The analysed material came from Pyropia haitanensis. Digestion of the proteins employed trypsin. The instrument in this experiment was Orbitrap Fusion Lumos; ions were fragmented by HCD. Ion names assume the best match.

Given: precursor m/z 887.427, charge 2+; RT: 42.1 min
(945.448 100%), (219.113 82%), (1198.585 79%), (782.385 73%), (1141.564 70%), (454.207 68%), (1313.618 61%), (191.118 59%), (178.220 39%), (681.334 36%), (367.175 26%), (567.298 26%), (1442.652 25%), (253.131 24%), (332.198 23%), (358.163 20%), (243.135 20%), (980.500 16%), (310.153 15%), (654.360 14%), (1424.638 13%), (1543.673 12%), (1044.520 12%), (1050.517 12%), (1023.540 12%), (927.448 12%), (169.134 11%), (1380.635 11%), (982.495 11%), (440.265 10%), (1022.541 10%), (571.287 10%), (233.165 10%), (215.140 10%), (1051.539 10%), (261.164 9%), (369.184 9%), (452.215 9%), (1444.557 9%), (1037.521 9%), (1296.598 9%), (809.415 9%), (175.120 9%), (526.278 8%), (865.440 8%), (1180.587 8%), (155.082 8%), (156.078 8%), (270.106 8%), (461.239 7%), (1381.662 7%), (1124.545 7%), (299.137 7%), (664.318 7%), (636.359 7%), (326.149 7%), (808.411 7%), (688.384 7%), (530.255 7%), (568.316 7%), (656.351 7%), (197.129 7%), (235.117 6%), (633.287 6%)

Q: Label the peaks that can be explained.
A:
ion	m/z
y9	945.448
b2	219.113
y12	1198.585
y8	782.385
y11	1141.564
y5	454.207
y13	1313.618
a2	191.118
y7	681.334
y4	367.175
y6	567.298
y14	1442.652
y2	253.131
b3	332.198
int. LED	358.163
int. LE	243.135
y3	310.153
y14-H2O	1424.638
y10	1044.520
y9-H2O	927.448
int. PV-CO	169.134
y11^2+	571.287
int. LE-CO	215.140
y13-NH3	1296.598
y12-H2O	1180.587
int. GP	155.082
y1	156.078
b4	461.239
y11-NH3	1124.545
int. SGGP	299.137
y7-NH3	664.318
int. PV	197.129
b6	633.287

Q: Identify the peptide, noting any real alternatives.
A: AFLEDGPVYTNISGGPH
Chance of being right: 99%